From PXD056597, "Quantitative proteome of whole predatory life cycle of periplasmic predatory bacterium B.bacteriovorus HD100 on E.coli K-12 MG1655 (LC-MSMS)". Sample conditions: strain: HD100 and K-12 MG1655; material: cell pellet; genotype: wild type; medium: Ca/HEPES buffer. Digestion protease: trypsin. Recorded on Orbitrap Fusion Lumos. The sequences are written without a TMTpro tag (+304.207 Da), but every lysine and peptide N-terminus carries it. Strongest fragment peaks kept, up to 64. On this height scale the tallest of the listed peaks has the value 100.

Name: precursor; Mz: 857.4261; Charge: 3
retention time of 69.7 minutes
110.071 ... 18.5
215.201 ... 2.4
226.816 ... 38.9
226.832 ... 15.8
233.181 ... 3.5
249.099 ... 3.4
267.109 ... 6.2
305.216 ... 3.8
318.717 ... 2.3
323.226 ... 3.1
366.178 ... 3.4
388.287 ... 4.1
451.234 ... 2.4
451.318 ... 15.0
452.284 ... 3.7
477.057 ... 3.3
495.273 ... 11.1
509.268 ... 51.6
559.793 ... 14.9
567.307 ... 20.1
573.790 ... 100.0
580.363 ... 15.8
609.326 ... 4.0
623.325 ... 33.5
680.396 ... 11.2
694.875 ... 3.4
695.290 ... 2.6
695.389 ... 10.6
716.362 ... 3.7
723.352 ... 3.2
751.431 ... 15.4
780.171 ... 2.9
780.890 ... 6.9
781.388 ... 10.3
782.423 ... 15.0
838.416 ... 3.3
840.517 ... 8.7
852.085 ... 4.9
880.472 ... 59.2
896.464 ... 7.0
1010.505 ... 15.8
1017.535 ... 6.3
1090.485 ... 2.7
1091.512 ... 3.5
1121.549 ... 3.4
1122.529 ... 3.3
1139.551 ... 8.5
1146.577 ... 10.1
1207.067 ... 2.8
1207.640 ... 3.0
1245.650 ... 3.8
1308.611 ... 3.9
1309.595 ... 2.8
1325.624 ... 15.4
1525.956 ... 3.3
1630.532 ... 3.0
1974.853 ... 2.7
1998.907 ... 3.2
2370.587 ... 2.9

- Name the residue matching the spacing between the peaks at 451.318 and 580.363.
  The peaks are 129.045 apart, matching glutamate (E) with residue mass 129.043.

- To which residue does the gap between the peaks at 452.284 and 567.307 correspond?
  The match is aspartate (D): gap 115.023, residue mass 115.027.

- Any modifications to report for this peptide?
  No modifications to list.

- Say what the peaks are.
  b7^2 573.79, b5 880.47, b6^2 509.27, b8^2 623.33, b2 567.31, immonium H 110.07, y2 580.36, y6 1010.51, b4 751.43, y8 1325.62, y4 782.42, y1 451.32, b3 680.40, y3 695.39, b10^2 13C 781.39, b7 1146.58, y7 1139.55, y5 896.46, b10^2 780.89, b6 1017.54, int EH 267.11, y8-NH3 1308.61, b8 1245.65, whole tag 305.22, b1 452.28, b9^2 716.36, int HEV 366.18, y7-H2O 1121.55, int EH-H2O 249.10, y7-NH3 1122.53

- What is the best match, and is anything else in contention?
  FDIAEHEVWENNSDEK (secure)

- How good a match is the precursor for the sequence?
  Compared with the calculated m/z (857.4267), the error amounts to -0.7 ppm.

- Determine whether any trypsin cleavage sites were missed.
  Missed cleavages: none.

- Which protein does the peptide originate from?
  Uncharacterized protein (Bd2423, Q6MKH0), residues 163 to 178.